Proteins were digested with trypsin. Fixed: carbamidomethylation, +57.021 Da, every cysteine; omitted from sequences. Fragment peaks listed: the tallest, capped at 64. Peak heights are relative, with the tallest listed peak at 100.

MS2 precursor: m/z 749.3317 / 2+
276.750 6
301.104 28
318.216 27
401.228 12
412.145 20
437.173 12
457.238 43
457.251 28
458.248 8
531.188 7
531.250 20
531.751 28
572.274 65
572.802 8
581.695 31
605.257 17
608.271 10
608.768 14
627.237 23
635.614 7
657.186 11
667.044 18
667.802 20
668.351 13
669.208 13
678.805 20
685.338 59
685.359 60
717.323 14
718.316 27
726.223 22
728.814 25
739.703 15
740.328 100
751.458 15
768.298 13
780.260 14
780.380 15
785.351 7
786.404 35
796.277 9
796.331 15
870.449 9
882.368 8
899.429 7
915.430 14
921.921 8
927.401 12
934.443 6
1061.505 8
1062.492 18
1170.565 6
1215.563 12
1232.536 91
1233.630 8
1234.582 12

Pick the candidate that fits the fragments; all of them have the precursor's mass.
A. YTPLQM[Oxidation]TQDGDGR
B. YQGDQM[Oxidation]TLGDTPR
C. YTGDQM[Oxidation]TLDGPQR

Candidate C, YTGDQM[Oxidation]TLDGPQR. b and y ions that find a matching peak: 1 for A, 1 for B and 8 for C.

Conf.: 99%
What each peak is: 457.25 y4 | 572.27 y5 | 685.36 y6 | 786.40 y7 | 1061.51 y9 | 531.25 y9²⁺ | 667.80 y12²⁺ | 437.17 b4 | 915.43 y8-H2O | 1215.56 y11-H2O | 608.27 y11-H2O²⁺ | 608.77 y11-NH3²⁺ | 796.28 b7-NH3 | 740.33 prec-H2O²⁺